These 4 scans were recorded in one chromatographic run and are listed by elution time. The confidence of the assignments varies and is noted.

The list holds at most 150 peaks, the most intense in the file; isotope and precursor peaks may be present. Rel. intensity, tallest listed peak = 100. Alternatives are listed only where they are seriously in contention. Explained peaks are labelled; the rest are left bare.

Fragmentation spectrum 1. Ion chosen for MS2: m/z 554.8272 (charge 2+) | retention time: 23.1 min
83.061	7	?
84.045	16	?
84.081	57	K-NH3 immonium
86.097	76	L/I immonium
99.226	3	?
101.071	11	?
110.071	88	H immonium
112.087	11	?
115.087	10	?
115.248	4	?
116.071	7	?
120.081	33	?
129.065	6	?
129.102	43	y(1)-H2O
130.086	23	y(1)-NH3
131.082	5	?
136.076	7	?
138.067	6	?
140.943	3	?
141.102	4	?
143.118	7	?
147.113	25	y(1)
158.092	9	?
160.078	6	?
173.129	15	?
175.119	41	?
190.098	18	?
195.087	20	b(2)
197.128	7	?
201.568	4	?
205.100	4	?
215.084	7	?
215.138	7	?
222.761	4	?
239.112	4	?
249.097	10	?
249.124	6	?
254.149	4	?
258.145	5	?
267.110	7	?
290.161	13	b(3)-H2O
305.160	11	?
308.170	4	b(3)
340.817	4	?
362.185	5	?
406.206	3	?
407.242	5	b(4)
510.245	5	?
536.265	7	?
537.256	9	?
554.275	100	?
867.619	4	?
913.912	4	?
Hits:
* HGLVVNGTALK [favoured]

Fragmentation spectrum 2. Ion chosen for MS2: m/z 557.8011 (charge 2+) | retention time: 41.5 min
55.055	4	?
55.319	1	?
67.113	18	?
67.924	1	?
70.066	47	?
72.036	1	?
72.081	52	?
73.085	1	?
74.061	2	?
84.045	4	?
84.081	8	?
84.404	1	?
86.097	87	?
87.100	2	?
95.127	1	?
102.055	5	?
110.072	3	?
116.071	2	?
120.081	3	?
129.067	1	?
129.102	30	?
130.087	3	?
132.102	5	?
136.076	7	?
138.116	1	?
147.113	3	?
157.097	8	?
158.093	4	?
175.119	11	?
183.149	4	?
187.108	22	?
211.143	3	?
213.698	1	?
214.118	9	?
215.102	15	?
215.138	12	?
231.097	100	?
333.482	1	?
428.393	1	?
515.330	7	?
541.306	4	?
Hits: unidentified

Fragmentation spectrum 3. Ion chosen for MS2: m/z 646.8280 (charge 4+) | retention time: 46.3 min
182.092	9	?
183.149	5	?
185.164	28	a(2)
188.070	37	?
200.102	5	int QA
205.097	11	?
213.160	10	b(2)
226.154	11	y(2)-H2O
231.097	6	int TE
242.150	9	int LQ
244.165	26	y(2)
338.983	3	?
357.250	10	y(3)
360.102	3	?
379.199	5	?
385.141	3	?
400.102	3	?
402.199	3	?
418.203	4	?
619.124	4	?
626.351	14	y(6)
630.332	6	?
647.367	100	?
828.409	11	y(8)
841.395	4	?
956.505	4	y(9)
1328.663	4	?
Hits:
* VLQAITEMQNKENEKSDGPDLPK [probable]

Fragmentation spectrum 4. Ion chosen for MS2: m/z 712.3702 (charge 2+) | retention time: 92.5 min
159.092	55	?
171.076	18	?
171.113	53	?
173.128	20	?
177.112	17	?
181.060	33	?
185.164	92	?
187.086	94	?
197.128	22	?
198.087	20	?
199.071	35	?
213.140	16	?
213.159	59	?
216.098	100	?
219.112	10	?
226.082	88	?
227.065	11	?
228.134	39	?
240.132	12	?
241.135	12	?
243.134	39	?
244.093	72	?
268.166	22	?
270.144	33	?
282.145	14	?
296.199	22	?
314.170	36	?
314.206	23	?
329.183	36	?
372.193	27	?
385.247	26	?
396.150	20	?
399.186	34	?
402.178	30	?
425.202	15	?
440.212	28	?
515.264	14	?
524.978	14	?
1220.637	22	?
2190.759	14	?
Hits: no confident match

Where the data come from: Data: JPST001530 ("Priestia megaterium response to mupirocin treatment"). The specimen is from Priestia megaterium NBRC 15308 = ATCC 14581. The study examines the expression of two isoleucyl-tRNA synthetase genes (ileS1, constitutive; ileS2, stress-induced and conferring mupirocin resistance) in Priestia megaterium. Cells were grown under control conditions and with mupirocin, and their proteomes were analysed. Experimental condition: strain: NBRC 15308 (ATCC 14581). Protein digestion was performed with trypsin. Instrument: Q Exactive.